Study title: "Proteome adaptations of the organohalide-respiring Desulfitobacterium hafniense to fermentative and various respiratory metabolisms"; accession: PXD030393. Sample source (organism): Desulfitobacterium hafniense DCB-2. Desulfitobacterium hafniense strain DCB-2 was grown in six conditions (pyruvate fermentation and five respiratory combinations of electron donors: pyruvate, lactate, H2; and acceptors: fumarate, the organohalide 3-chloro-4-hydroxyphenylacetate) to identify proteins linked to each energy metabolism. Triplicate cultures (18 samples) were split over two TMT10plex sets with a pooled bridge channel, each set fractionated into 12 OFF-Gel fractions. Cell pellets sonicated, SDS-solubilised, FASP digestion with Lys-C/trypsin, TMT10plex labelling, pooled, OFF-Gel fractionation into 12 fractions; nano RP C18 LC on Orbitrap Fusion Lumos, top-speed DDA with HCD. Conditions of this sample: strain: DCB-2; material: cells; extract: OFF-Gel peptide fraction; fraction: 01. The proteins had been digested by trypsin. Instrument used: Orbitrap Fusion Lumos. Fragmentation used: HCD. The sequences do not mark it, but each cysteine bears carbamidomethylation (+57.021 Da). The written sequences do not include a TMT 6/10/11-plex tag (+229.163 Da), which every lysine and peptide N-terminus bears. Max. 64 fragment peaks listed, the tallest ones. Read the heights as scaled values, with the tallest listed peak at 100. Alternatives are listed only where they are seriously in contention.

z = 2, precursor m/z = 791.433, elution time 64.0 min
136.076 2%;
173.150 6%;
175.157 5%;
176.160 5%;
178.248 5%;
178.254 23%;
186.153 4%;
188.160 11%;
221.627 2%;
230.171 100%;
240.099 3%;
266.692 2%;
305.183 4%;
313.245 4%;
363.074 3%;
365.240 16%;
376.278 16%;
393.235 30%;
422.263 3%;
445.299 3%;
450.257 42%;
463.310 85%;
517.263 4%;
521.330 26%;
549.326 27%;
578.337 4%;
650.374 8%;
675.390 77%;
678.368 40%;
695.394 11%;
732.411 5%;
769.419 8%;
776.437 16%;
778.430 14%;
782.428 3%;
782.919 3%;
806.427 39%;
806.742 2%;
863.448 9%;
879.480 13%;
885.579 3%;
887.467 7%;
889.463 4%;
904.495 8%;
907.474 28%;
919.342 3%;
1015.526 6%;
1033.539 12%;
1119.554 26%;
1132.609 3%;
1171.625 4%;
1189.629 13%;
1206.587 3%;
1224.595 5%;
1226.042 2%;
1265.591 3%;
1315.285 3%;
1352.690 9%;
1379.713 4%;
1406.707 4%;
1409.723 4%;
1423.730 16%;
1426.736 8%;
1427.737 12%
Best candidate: YGVEQTPDSK
Reliability: very strong
Modified residues: only the fixed ones
Theoretical neutral mass: 1580.8452 Da
Matched intensity: 78%
Backbone bonds with an ion: 9 of 9
Measured neutral mass: 1580.851 Da
Termini: one end was not made by the enzyme
Order not shown by the fragments: none
Labelled peaks:
136.076 2% "immonium Y";
173.150 6% "?";
175.157 5% "?";
176.160 5% "?";
178.248 5% "?";
178.254 23% "?";
186.153 4% "?";
188.160 11% "?";
221.627 2% "?";
230.171 100% "tag ion";
240.099 3% "?";
266.692 2% "?";
305.183 4% "?";
313.245 4% "?";
363.074 3% "?";
365.240 16% "a1";
376.278 16% "y1";
393.235 30% "b1";
422.263 3% "a2";
445.299 3% "y2-H2O";
450.257 42% "b2";
463.310 85% "y2";
517.263 4% "?";
521.330 26% "a3";
549.326 27% "b3";
578.337 4% "y3";
650.374 8% "a4";
675.390 77% "y4";
678.368 40% "b4";
695.394 11% "?";
732.411 5% "?";
769.419 8% "?";
776.437 16% "y5";
778.430 14% "a5";
782.428 3% "parent-H2O++";
782.919 3% "parent-NH3++";
806.427 39% "b5";
806.742 2% "?";
863.448 9% "?";
879.480 13% "a6";
885.579 3% "?";
887.467 7% "y6-NH3";
889.463 4% "b6-H2O";
904.495 8% "y6";
907.474 28% "b6";
919.342 3% "?";
1015.526 6% "y7-H2O";
1033.539 12% "y7";
1119.554 26% "b8";
1132.609 3% "y8";
1171.625 4% "y9-H2O";
1189.629 13% "y9";
1206.587 3% "b9";
1224.595 5% "?";
1226.042 2% "?";
1265.591 3% "?";
1315.285 3% "?";
1352.690 9% "?";
1379.713 4% "?";
1406.707 4% "?";
1409.723 4% "?";
1423.730 16% "?";
1426.736 8% "?";
1427.737 12% "?"